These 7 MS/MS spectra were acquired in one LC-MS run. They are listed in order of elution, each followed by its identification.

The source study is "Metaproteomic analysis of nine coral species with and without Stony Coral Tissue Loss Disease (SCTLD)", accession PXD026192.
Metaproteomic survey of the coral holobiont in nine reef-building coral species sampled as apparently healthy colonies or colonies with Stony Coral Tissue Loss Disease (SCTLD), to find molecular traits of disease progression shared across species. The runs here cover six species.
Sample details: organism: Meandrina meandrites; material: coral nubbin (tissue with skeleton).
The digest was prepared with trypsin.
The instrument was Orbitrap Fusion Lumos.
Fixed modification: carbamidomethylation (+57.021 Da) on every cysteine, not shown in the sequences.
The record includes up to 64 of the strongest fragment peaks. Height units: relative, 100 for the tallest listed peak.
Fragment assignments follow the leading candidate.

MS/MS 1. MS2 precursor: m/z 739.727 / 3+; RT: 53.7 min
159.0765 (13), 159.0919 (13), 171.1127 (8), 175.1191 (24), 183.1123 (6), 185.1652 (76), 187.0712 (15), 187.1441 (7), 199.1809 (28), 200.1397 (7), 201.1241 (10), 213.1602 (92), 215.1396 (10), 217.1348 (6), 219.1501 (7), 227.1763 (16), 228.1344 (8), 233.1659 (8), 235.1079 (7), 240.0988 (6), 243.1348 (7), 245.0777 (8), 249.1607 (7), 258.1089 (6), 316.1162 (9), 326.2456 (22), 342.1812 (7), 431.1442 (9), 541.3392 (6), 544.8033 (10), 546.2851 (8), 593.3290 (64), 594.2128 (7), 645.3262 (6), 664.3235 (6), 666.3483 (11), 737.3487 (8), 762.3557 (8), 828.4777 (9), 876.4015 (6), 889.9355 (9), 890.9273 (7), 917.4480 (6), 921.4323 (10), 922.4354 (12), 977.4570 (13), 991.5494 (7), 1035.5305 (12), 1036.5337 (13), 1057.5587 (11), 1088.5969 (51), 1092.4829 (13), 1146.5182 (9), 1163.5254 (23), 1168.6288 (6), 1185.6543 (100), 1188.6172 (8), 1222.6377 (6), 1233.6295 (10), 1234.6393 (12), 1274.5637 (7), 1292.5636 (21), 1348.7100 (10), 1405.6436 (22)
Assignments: 541.3392 (y5); 828.4777 (y7 +MR); 991.5494 (y8 +Y); 1088.5969 (y9 +P); 544.8033 (y9^2+); 1185.6543 (y10 +P); 593.3290 (y10^2+); 1348.7100 (y11 +Y); 889.9355 (y15^2+); 213.1602 (b2 +VL); 326.2456 (b3 +I); 1168.6288 (y10-NH3); 666.3483 (y11-NH3^2+); 185.1652 (a2); 171.1127 (IG internal); 183.1123 (LS-H2O internal); 199.1809 (LI-CO internal); 201.1241 (LS internal); 227.1763 (LI internal); 245.0777 (DE internal); 431.1442 (GDEE internal)
Suggested sequence: VLIIGDEEYPPYMRPPLSK - 0.99
Bonds covered: 9 of 18; Precursor neutral mass: 2216.159 Da

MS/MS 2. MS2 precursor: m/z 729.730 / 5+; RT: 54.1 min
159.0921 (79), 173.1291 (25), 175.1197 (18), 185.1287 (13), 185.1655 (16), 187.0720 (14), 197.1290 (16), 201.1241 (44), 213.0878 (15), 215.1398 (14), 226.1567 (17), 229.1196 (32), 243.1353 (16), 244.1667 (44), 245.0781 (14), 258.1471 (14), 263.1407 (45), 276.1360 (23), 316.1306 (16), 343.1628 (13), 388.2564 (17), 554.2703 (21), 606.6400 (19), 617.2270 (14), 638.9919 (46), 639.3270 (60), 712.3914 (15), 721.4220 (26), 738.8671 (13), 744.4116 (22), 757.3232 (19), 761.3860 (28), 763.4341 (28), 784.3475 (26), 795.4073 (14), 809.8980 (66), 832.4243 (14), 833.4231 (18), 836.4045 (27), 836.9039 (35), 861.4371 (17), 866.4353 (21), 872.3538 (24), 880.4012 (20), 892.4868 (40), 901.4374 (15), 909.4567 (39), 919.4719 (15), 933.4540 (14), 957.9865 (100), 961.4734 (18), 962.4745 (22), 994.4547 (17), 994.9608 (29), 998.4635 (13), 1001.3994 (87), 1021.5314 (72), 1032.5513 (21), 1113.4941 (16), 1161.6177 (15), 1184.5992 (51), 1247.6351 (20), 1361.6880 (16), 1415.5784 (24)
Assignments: 244.1667 (y2 +PK); 744.4116 (y6); 1247.6351 (y10); 1361.6880 (y11 +N); 738.8671 (y12^2+ +D); 795.4073 (y13^2+ +I); 909.4567 (y15^2+ +PM); 606.6400 (y15^3+); 957.9865 (y16^2+ +P); 638.9919 (y16^3+); 226.1567 (b2 +KP); 757.3232 (b6); 872.3538 (b7 +D); 1001.3994 (b8 +E); 1415.5784 (b12); 343.1628 (IDN internal); 554.2703 (PPMID internal); 159.0921 (immonium W); 639.3270 (y16^3+ iso1)
Suggested sequence: KPDDWDDEIDGEWEPPMIDNPDYKGEWKPK - 0.90
Bonds covered: 13 of 29; Precursor neutral mass: 3643.614 Da

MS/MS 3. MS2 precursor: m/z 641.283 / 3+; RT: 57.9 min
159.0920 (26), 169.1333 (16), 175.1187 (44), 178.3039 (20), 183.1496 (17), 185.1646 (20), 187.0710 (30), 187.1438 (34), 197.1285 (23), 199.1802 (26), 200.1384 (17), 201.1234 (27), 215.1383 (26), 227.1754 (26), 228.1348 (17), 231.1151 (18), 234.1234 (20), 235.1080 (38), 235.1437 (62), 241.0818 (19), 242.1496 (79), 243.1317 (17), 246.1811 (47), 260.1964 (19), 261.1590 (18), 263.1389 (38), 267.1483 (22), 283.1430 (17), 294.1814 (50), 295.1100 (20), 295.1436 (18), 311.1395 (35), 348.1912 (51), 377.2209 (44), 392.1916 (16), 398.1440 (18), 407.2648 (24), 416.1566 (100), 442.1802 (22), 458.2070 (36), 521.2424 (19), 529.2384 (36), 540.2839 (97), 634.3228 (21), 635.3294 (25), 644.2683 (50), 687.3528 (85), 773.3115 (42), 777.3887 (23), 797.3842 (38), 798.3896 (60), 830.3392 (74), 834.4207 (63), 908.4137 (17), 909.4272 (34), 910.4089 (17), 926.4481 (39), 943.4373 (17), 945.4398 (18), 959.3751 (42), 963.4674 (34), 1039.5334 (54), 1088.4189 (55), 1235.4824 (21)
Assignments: 246.1811 (y2 +VK); 377.2209 (y3 +M); 540.2839 (y4 +Y); 687.3528 (y5 +F); 834.4207 (y6 +F); 963.4674 (y7 +E); 416.1566 (b3 +DYH); 529.2384 (b4 +I); 644.2683 (b5 +D); 773.3115 (b6 +E); 830.3392 (b7 +G); 959.3751 (b8 +E); 1088.4189 (b9 +E); 1235.4824 (b10 +F); 398.1440 (b3-H2O); 442.1802 (FYM internal); 458.2070 (FFY internal)
Suggested sequence: DYHIDEGEEFFYMVK - 0.99
Bonds covered: 11 of 14; Precursor neutral mass: 1920.827 Da

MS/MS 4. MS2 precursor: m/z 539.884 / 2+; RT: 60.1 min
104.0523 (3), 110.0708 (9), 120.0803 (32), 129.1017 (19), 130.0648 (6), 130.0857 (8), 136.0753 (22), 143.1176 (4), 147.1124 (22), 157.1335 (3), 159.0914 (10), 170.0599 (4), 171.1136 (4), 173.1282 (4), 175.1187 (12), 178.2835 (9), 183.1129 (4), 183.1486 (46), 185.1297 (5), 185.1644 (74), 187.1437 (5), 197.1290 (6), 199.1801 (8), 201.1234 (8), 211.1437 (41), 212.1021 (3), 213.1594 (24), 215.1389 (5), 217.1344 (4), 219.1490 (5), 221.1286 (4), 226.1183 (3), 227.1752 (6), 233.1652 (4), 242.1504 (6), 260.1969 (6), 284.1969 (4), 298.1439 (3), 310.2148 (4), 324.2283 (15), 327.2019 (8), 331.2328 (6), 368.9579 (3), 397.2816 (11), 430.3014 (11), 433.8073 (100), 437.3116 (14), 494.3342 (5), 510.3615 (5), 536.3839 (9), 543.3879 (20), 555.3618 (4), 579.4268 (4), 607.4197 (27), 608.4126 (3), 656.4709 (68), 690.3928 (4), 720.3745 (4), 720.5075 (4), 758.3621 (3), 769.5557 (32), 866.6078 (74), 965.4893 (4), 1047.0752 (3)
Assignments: 147.1124 (y1 +K); 260.1969 (y2 +I); 331.2328 (y3 +A); 430.3014 (y4 +V); 543.3879 (y5 +L); 656.4709 (y6 +I); 769.5557 (y7 +L); 866.6078 (y8 +P); 433.8073 (y8^2+); 213.1594 (b2 +IV); 310.2148 (b3 +P); 536.3839 (b5 +LI); 129.1017 (y1-H2O); 130.0857 (y1-NH3); 185.1644 (a2); 143.1176 (VA-CO internal); 157.1335 (AI-CO internal); 171.1136 (VA internal); 183.1486 (PL-CO internal); 185.1297 (AI internal); 197.1290 (VP internal); 199.1801 (LI-CO internal); 211.1437 (PL internal); 227.1752 (LI internal); 284.1969 (LVA internal); 324.2283 (PLI internal); 397.2816 (ILVA internal); 437.3116 (PLIL internal); 607.4197 (PLILVA internal)
Suggested sequence: IVPLILVAIK - 0.99
Bonds covered: 8 of 9; Precursor neutral mass: 1077.753 Da

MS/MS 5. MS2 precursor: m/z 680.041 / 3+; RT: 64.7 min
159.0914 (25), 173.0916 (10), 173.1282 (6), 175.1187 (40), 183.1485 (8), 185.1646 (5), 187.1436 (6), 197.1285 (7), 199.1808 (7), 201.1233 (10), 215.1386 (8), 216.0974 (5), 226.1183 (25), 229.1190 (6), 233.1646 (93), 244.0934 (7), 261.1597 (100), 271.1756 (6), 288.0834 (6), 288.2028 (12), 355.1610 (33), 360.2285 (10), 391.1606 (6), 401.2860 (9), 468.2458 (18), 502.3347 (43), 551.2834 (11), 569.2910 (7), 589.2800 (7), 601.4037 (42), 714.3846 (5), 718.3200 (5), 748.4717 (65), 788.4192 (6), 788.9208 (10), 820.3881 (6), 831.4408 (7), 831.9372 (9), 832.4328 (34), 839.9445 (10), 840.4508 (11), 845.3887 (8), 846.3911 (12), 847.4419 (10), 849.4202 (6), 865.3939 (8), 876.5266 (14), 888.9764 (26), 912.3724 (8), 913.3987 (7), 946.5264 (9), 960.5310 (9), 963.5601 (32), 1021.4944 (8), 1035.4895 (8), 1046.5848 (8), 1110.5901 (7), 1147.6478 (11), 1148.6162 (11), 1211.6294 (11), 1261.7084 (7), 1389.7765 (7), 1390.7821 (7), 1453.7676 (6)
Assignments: 175.1187 (y1 +R); 288.2028 (y2 +I); 401.2860 (y3 +I); 502.3347 (y4 +T); 601.4037 (y5 +V); 748.4717 (y6 +F); 876.5266 (y7 +Q); 963.5601 (y8 +S); 1110.5901 (y9 +M[Oxidation]); 1453.7676 (y12 +ELT); 839.9445 (y14^2+ +PQ); 261.1597 (b2 +FL); 360.2285 (b3 +V); 714.3846 (b6 +PQE); 271.1756 (y2-NH3); 946.5264 (y8-NH3); 1147.6478 (y10-CH4SO); 1389.7765 (y12-CH4SO); 233.1646 (a2); 173.1282 (VT-CO internal); 187.1436 (LT-CO internal); 197.1285 (VP internal); 201.1233 (VT internal); 215.1386 (LT internal); 216.0974 (SQ internal); 226.1183 (PQ internal); 355.1610 (PQE internal); 468.2458 (PQEL internal); 569.2910 (PQELT internal); 840.4508 (y14^2+ iso1); 1390.7821 (y12-CH4SO iso1)
Suggested sequence: FLVPQELTM[Oxidation]SQFVTIIR - 0.99
Bonds covered: 13 of 16; Precursor neutral mass: 2037.101 Da

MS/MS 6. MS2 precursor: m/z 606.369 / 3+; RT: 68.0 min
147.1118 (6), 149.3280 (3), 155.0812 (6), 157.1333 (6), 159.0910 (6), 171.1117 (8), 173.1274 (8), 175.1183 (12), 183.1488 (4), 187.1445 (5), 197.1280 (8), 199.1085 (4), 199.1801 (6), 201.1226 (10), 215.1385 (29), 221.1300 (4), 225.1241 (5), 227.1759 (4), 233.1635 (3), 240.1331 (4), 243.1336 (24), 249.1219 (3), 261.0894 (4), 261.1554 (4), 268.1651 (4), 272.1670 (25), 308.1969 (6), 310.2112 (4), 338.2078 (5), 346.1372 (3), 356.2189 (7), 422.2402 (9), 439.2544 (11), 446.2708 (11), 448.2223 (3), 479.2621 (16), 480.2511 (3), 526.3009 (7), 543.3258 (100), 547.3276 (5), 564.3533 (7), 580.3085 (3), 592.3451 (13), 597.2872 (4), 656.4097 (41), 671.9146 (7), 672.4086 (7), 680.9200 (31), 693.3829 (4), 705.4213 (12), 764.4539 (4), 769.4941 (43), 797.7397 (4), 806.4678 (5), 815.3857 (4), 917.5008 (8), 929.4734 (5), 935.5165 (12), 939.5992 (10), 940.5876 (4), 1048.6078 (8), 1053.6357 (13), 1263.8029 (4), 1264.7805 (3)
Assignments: 175.1183 (y1 +R); 446.2708 (y4 +GIT); 543.3258 (y5 +P); 272.1670 (y5^2+); 656.4097 (y6 +L); 769.4941 (y7 +I); 939.5992 (y9 +GL); 1053.6357 (y10 +N); 680.9200 (y13^2+ +PPL); 243.1336 (b2 +EL); 356.2189 (b3 +I); 764.4539 (b7); 935.5165 (b9 +NG); 1048.6078 (b10 +L); 526.3009 (y5-NH3); 671.9146 (y13-H2O^2+); 672.4086 (y13-NH3^2+); 225.1241 (b2-H2O); 338.2078 (b3-H2O); 439.2544 (b4-H2O); 917.5008 (b9-H2O); 215.1385 (a2); 155.0812 (PG internal); 171.1117 (GL internal); 199.1085 (TP internal); 199.1801 (LI-CO internal); 227.1759 (LI internal); 268.1651 (LPG internal); 308.1969 (PPL internal); 422.2402 (PPLN internal); 479.2621 (PPLNG internal); 592.3451 (PPLNGL internal)
Suggested sequence: ELITPPLNGLILPGITR - 0.99
Bonds covered: 11 of 16; Precursor neutral mass: 1816.085 Da

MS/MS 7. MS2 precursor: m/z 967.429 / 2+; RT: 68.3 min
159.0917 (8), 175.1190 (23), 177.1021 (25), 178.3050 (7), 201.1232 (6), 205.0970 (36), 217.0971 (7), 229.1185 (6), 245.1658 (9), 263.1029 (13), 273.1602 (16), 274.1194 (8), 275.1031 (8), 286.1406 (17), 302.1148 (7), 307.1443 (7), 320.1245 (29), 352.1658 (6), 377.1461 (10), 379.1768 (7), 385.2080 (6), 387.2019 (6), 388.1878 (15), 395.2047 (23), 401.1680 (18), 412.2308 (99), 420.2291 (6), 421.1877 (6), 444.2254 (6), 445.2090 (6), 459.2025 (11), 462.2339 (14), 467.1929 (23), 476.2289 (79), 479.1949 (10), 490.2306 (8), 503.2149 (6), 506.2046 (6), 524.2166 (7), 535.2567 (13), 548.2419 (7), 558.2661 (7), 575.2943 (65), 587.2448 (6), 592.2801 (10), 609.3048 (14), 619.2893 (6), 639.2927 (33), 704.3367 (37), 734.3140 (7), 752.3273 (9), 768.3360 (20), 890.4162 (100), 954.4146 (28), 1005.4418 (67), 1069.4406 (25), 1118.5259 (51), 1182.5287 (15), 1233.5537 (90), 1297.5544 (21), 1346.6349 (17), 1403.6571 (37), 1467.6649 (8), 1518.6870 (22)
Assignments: 175.1190 (y1 +R); 379.1768 (y3 +GM[Oxidation]); 476.2289 (y4 +P); 639.2927 (y5 +Y); 768.3360 (y6 +E); 954.4146 (y7 +W); 1069.4406 (y8 +D); 1182.5287 (y9 +L); 1297.5544 (y10 +D); 1467.6649 (y12 +GL); 205.0970 (b2 +FG); 352.1658 (b3 +F); 467.1929 (b4 +D); 524.2166 (b5 +G); 752.3273 (b7 +LD); 412.2308 (y4-CH4SO); 459.2025 (y4-NH3); 575.2943 (y5-CH4SO); 704.3367 (y6-CH4SO); 890.4162 (y7-CH4SO); 1005.4418 (y8-CH4SO); 1118.5259 (y9-CH4SO); 1233.5537 (y10-CH4SO); 1346.6349 (y11-CH4SO); 1403.6571 (y12-CH4SO); 1518.6870 (y13-CH4SO); 506.2046 (b5-H2O); 619.2893 (b6-H2O); 734.3140 (b7-H2O); 177.1021 (a2); 286.1406 (DGL internal); 302.1148 (PGM[Oxidation] internal); 320.1245 (GFD internal); 377.1461 (GFDG internal); 401.1680 (DGLD internal); 479.1949 (WEY internal); 159.0917 (immonium W)
Suggested sequence: FGFDGLDLDWEYPGM[Oxidation]R - 0.99
Bonds covered: 13 of 15; Precursor neutral mass: 1932.843 Da